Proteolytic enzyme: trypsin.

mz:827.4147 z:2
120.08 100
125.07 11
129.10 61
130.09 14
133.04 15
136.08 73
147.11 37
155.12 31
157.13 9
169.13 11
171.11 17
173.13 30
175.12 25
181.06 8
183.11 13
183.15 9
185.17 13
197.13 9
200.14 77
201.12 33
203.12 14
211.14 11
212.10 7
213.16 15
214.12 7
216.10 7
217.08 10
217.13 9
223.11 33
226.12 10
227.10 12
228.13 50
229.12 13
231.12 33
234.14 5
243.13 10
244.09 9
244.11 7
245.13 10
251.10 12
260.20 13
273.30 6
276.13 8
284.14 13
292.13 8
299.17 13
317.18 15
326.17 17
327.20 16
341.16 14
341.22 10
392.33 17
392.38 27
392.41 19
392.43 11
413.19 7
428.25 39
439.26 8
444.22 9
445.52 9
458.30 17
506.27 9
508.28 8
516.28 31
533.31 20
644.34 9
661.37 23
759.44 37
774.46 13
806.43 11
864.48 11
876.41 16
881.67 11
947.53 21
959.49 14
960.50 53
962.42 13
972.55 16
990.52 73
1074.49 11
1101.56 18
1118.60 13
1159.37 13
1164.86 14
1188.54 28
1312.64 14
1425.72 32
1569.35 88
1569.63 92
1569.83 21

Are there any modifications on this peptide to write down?
Yes. On the peptide: carbamidomethylation on C11.

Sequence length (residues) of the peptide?
Peptide length = 14 residues.

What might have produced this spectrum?
IGSDYQSEIQC(+57.02)LLK
Reliability: very high
Alternatives: -

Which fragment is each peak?
136.08: Imm-Y | 990.52: y8 | 129.10: y1-18 | 147.11: y1 | 516.28: y4-17 | 661.37: y5 | 533.31: y4 | 1101.56: y9-17 | 171.11: b2 | 133.04: Imm-C(cam) | 130.09: y1-17 | 1118.60: y9 | 260.20: y2 | 774.46: y6 | 644.34: y5-17

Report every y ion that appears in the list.
y1, y2, y4, y5, y6, y8 and y9.

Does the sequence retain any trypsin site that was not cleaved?
No, none.